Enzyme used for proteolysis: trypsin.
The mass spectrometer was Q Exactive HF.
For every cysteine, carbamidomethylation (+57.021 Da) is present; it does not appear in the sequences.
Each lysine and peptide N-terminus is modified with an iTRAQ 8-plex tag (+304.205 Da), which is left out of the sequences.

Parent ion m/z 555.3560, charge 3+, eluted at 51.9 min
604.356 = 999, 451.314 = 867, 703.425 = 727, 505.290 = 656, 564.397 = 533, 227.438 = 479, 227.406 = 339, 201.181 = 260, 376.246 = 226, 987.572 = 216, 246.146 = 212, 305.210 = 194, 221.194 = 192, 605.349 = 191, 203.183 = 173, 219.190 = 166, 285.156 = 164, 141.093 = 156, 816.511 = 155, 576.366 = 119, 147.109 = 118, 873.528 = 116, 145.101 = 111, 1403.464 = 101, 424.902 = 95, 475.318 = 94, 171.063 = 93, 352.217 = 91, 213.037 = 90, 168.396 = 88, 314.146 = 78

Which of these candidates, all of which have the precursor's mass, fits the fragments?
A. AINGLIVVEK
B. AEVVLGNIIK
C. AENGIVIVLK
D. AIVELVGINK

Option B. Compare the matched b and y ions: 2 for A, 9 for B, 4 for C and 2 for D.

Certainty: high
Peak annotations: 451.314 (y1); 564.397 (y2); 376.246 (b1); 505.290 (b2); 604.356 (b3); 703.425 (b4); 816.511 (b5); 873.528 (b6); 987.572 (b7); 576.366 (a3); 285.156 (LGN internal); 305.210 (whole tag)